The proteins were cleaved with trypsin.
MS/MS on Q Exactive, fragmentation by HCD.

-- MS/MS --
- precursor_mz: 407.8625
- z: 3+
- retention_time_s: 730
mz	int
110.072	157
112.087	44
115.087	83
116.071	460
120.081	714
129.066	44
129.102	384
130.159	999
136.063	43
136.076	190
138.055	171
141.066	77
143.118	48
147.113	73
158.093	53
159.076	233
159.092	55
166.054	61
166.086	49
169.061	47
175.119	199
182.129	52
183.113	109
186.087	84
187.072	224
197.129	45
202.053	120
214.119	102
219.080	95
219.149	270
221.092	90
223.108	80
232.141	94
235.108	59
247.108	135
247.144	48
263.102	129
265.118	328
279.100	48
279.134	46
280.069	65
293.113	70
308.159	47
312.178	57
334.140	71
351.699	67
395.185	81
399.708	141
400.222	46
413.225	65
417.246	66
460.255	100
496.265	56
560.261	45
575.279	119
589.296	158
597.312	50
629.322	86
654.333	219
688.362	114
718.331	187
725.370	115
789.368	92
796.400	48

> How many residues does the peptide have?
The peptide is 11 residues long.

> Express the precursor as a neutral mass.
1220.566 Da, found by subtracting 1.00728 from the m/z and multiplying the difference by 3.

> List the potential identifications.
VFDAAGTM[Oxidation]THR
Probability: 99%

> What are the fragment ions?
imm. H at 110.072; imm. R-NH3 at 112.087; imm. F at 120.081; y1-NH3 at 158.093; y1 at 175.119; a2 at 219.149; b2 at 247.144; y2 at 312.178; internal-FDA at 334.140; y7²⁺ at 395.185; y3 at 413.225; y4-CH4SO at 496.265; y4 at 560.261; y5-CH4SO at 597.312; y6-CH4SO at 654.333; y6 at 718.331; y7-CH4SO at 725.370; y7 at 789.368